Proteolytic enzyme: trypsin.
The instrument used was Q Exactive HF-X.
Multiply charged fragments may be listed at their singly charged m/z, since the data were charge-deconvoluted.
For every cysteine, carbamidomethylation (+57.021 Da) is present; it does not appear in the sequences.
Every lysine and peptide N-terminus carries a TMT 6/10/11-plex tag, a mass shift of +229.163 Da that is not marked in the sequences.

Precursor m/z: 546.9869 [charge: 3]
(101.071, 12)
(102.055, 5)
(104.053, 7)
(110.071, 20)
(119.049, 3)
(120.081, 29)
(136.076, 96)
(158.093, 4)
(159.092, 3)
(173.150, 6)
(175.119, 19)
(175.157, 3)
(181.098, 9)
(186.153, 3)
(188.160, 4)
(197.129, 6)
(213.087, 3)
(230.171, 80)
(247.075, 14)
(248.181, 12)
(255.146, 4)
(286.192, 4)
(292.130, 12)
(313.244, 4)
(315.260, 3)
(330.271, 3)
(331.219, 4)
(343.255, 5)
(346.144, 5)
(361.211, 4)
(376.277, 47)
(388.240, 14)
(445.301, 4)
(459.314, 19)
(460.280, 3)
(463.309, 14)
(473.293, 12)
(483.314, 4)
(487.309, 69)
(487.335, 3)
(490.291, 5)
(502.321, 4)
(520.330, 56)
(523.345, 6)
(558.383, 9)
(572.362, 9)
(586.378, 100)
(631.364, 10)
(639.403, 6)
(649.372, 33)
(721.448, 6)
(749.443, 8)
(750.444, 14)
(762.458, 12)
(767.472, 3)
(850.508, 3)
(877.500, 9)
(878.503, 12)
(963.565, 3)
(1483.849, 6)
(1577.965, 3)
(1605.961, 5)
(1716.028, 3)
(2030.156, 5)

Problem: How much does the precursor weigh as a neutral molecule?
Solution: 1637.939 Da, where the mass equals 3 times (m/z − 1.00728).

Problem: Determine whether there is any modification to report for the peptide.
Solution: The answer is no.

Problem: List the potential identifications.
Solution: TGVVYQIEGSK
Confidence: firm

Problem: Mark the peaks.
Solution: 376.277 = y1 | 463.309 = y2 | 520.330 = y3 | 649.372 = y4 | 762.458 = y5 | 331.219 = b1 | 388.240 = b2 | 487.309 = b3 | 586.378 = b4 | 749.443 = b5 | 877.500 = b6 | 445.301 = y2-H2O | 502.321 = y3-H2O | 631.364 = y4-H2O | 459.314 = a3 | 558.383 = a4 | 721.448 = a5 | 292.130 = internal-YQ | 101.071 = immonium Q | 102.055 = immonium E | 136.076 = immonium Y | 230.171 = tag ion

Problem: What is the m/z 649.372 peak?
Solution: Assignment for m/z 649.372: y4, i.e. the last 4 residues (EGSK), charge 1+.

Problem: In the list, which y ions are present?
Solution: y1, y2, y3, y4 and y5.

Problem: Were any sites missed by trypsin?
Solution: Count: 0.